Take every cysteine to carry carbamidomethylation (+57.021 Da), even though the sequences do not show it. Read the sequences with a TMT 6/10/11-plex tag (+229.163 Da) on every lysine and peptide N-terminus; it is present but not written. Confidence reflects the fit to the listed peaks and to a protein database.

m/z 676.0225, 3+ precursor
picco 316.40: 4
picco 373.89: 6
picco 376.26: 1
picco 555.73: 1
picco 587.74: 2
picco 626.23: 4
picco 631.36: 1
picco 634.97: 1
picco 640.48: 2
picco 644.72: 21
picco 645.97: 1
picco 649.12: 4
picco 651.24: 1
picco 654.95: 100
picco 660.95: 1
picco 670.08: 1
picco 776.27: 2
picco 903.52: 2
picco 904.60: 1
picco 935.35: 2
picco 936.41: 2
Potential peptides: {"STTQELM[+15.9949]EDDRVK": "high, 90%"}
Mods: oxidation on M7
Theoretical neutral mass: 2025.0454 Da
Error: +0.1 ppm
Bonds covered: 2 of 12
Order not shown by the fragments: S1-E5, L6-D10, R11-K13
Explained peaks:
m/z 316.40: y3^2+
m/z 626.23: y8^2+

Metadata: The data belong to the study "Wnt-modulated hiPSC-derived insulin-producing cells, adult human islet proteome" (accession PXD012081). Sample organism: Homo sapiens. The study tests whether modulating Wnt signalling (WNT3A, WNT4, WNT5A, WNT5B, WNT5A plus WNT5B, or the tankyrase inhibitor G007-LK) helps hiPSC-derived stage 7 insulin-producing cells mature toward adult human islets. Cells from three hiPSC lines at stages S6, S7 day 7, S7 day 14 and Wnt-modulated S7 cells, together with pooled adult human islets, were compared by TMT 11-plex global proteomics. Each LC-MS run is one basic-pH fraction of a multiplexed pool, so each run holds all conditions. Experimental condition: run type: fraction series; material: hiPSC-derived pancreatic endocrine cells and adult pancreatic islets (mixed in TMT pool); extract: basic pH reversed-phase peptide fraction. Protein digestion was performed with trypsin. MS2 spectra: CID, acquired on Orbitrap Fusion. Fragments were measured at unit resolution, so match them within 0.5 m/z.